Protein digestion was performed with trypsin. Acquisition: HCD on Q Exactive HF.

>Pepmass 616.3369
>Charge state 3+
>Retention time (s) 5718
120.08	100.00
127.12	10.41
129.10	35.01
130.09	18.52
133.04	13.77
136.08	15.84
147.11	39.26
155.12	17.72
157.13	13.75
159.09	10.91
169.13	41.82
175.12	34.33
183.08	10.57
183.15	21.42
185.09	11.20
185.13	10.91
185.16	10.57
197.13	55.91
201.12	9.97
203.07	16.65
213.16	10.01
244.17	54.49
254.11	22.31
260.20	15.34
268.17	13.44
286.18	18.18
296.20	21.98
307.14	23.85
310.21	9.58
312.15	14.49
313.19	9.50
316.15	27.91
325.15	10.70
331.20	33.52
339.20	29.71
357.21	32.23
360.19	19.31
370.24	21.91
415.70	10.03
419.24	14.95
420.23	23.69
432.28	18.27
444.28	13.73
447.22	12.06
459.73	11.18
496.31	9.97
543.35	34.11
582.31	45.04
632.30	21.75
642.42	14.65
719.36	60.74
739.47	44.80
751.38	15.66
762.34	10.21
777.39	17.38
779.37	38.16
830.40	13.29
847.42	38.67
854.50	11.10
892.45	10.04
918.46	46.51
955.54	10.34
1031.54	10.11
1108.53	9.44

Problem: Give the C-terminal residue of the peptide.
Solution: Lysine, K.

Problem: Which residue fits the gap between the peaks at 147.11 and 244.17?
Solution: The interval measures 97.06 and matches proline (P), residue mass 97.05.

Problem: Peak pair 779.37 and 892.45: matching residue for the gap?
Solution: The interval measures 113.08 and matches leucine or isoleucine (L/I), residue mass 113.08.

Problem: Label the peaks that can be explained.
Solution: y1 +K = 147.11; y2 +P = 244.17; y3 +S = 331.20; y4 +L = 444.28; y5 +V = 543.35; y6 +V = 642.42; y7 +P = 739.47; y7(2+) = 370.24; y8 +D = 854.50; y9 +T = 955.54; b1 +(+26.02)-K = 155.12; b3 +YE = 447.22; b5 +QG = 632.30; b6 +F = 779.37; b7 +I = 892.45; b9 +TD = 1108.53; y1-18 = 129.10; y1-17 = 130.09; y3-18 = 313.19; y8-17(2+) = 419.24; b6-17 = 762.34; a1 = 127.12; a6 = 751.38; internal PVV = 296.20; internal DPV = 312.15; internal PVVLS = 496.31; F immonium = 120.08; Y immonium = 136.08

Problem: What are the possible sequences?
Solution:
1. (+26.02)-KYEQGFITDPVVLSPK [0.90]

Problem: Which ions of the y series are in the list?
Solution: y1, y2, y3, y4, y5, y6, y7, y8 and y9.

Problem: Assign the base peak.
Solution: You are looking at F immonium at m/z 120.08, which corresponds to the immonium ion of phenylalanine.